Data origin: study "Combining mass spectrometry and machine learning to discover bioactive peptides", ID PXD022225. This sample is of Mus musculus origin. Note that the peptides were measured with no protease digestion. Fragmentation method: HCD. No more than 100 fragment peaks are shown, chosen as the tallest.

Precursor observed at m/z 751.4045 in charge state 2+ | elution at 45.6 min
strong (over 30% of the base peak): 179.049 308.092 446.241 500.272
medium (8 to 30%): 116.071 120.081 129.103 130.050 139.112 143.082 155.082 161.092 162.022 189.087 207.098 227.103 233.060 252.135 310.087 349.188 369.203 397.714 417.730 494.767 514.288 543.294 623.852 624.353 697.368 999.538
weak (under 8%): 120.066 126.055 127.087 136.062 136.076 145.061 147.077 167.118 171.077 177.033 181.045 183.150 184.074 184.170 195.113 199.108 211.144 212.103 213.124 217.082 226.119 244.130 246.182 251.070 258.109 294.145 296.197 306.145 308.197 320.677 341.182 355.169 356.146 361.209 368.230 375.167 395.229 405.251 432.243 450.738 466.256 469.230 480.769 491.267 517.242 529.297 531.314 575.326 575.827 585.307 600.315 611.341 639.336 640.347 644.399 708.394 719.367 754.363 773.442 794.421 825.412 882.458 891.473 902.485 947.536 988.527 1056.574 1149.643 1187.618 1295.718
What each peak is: 120.066: y1, 207.098: y2, 514.288: y5, 611.341: y6, 708.394: y7, 1056.574: y11, 155.082: b2, 252.135: b3, 349.188: b4, 446.241: b5, 543.294: b6, 640.347: b7, 697.368: b8, 794.421: b9, 891.473: b10, 988.527: b11, 1295.718: b14, 189.087: y2-H2O, 127.087: a2, 308.197: PPI internal, 395.229: PPIS internal, 405.251: PPPI internal
Sequences that fit:
* GPPPPPPGPPPPPIST | high, 98%
Elemental formula: C72H108N16O19 | Theoretical neutral mass: 1500.7977 Da | Matched intensity: 23% | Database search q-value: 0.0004 | From protein: Adenylyl cyclase-associated protein 1 (Cap1, P40124) | Protein positions: 228-243 | Taxon: Mus musculus | Precursor neutral mass: 1500.794 Da